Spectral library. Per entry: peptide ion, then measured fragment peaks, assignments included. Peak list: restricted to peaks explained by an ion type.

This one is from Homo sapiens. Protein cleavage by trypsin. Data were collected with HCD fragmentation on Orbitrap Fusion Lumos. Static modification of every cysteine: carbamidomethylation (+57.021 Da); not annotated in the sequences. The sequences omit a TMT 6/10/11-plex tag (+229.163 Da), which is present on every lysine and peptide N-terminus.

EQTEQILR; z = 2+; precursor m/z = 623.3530
158.093	8.8 (y1-NH3)
175.119	72.1 (y1)
230.170	41.5 (cleaved tag)
240.099	3.2 (int EQ-H2O)
258.109	3.0 (int EQ)
271.177	19.7 (y2-NH3)
288.203	7.2 (y2)
331.218	14.7 (a1)
359.214	20.6 (b1)
384.261	5.9 (y3-NH3)
401.287	3.1 (y3)
459.277	3.7 (a2)
487.273	16.7 (b2)
511.339	3.6 (y4-H2O)
512.314	3.8 (y4-NH3)
529.347	29.7 (y4)
560.326	4.4 (a3)
570.310	7.7 (b3-H2O)
588.322	21.9 (b3)
614.349	13.3 (prec-H2O++)
614.844	9.5 (prec-NH3++)
658.387	6.1 (y5)
689.370	8.9 (a4)
717.363	50.6 (b4)
759.436	10.3 (y6)
817.431	17.8 (a5)
845.421	100.0 (b5)
869.478	6.3 (y7-H2O)
870.469	4.8 (y7-NH3)
887.493	30.2 (y7)
930.505	10.9 (a6)
958.504	45.4 (b6)
1071.580	18.5 (b7)
Probability: 0.99

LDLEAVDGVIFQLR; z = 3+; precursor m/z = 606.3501
120.080	30.4 (imm(F))
143.117	6.7 (int AV-CO)
158.092	6.2 (y1-NH3)
171.112	4.2 (int AV)
175.118	26.7 (y1)
215.102	5.3 (int VD)
230.170	31.3 (cleaved tag)
271.177	5.0 (y2-NH3)
272.124	9.5 (int VDG)
276.134	6.3 (int FQ)
286.140	4.9 (int AVD)
288.202	5.5 (y2)
389.219	8.3 (int IFQ)
399.234	4.5 (y3-NH3)
416.262	13.5 (y3)
458.282	26.7 (b2)
546.305	5.3 (y4-NH3)
563.330	60.7 (y4)
571.366	23.9 (b3)
672.412	10.8 (a4)
676.413	67.9 (y5)
700.408	95.8 (b4)
743.447	9.5 (a5)
753.429	4.8 (b5-H2O)
771.445	100.0 (b5)
775.481	8.0 (y6)
832.502	41.1 (y7)
870.513	11.3 (b6)
947.530	44.9 (y8)
985.539	14.8 (b7)
1042.559	38.2 (b8)
1046.600	5.5 (y9)
1141.632	9.1 (b9)
Probability: 0.99

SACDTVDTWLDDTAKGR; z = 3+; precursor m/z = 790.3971
159.090	58.1 (imm(W))
175.118	16.9 (y1)
230.169	82.9 (cleaved tag)
232.138	12.2 (y2)
288.132	12.1 (int TW)
289.206	12.7 (a1)
317.200	13.6 (b1)
381.243	100.0 (y5++)
388.237	19.0 (b2)
438.756	78.6 (y6++)
548.270	8.5 (b3)
552.809	14.8 (y8++)
645.850	14.1 (y9++)
663.292	74.0 (b4)
696.373	83.1 (y10++)
746.326	12.7 (b5-H2O)
753.881	14.0 (y11++)
761.476	26.5 (y5)
764.337	42.3 (b5)
784.394	24.6 (prec-H2O+++)
853.938	31.6 (y13++)
863.410	28.9 (b6)
876.502	32.1 (y6)
974.501	17.2 (y7-NH3)
978.430	95.2 (b7)
1026.994	13.4 (y16++)
1061.472	24.5 (b8-H2O)
1079.475	39.1 (b8)
1087.588	13.9 (y8-NH3)
1098.022	14.4 (b16++)
1104.611	32.9 (y8)
1265.558	11.4 (b9)
1290.684	12.5 (y9)
1506.755	11.0 (y11)
Probability: 0.99

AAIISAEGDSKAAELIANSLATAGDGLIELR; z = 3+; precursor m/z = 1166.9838
175.119	18.8 (y1)
230.170	37.6 (cleaved tag)
273.213	10.6 (a1)
288.203	29.1 (y2)
301.207	24.4 (b1)
344.250	6.7 (a2)
372.245	46.0 (b2)
417.247	8.1 (y3)
457.334	9.2 (a3)
485.329	58.2 (b3)
530.330	6.0 (y4)
598.414	34.8 (b4)
685.445	17.0 (b5)
700.436	100.0 (y6)
738.471	5.4 (b6-H2O)
751.435	21.6 (b11++)
756.481	8.6 (b6)
786.955	20.5 (b12++)
822.473	23.7 (b13++)
872.484	20.1 (y8)
885.523	16.7 (b7)
886.994	70.2 (b14++)
1000.077	52.5 (b16++)
1035.595	25.2 (b17++)
1044.568	22.8 (y10)
1057.573	36.0 (b9)
1092.616	17.9 (b18++)
1115.605	27.7 (y11)
1136.133	15.6 (b19++)
1160.992	10.9 (prec-H2O+++)
1161.317	52.9 (prec-NH3+++)
1183.671	7.1 (b20-H2O++)
1192.676	7.2 (b20++)
1221.691	33.1 (y22++)
1228.194	12.8 (b21++)
1228.693	28.6 (y12)
1307.712	8.1 (y24++)
1315.722	16.6 (y13)
1400.261	11.4 (b25++)
1429.764	19.6 (y14)
1451.277	9.9 (y27++)
1451.773	21.8 (y27++ iso1)
1500.799	29.1 (y15)
1507.816	7.8 (y28++)
1508.311	19.4 (y28++ iso1)
1613.881	9.9 (y16)
Probability: 0.99

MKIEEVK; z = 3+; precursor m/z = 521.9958
230.170	100.0 (cleaved tag)
333.217	8.3 (a1)
359.740	16.6 (b2++)
361.212	10.0 (b1)
376.277	34.6 (y1)
416.281	11.2 (b3++)
475.346	26.9 (y2)
480.803	24.4 (b4++)
516.327	13.5 (prec-NH3+++)
545.323	26.7 (b5++)
594.859	10.2 (b6++)
602.390	18.5 (y6++)
602.890	18.9 (y6++ iso1)
733.429	27.2 (y4)
846.512	16.9 (y5)
Probability: 0.99

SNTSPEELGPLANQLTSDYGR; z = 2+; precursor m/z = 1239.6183
175.118	15.6 (y1)
230.168	51.5 (cleaved tag)
317.202	20.1 (b1)
395.203	100.0 (y3)
431.244	24.9 (b2)
504.298	19.2 (a3)
532.298	36.7 (b3)
591.328	32.0 (a4)
597.267	17.5 (y5)
619.326	80.0 (b4)
974.463	42.5 (b7)
1087.539	38.8 (b8)
1144.587	24.9 (b9)
1231.105	74.5 (prec-NH3++)
1334.694	19.1 (y12)
1391.677	33.7 (y13)
1392.688	52.0 (y13 iso1)
Probability: 0.99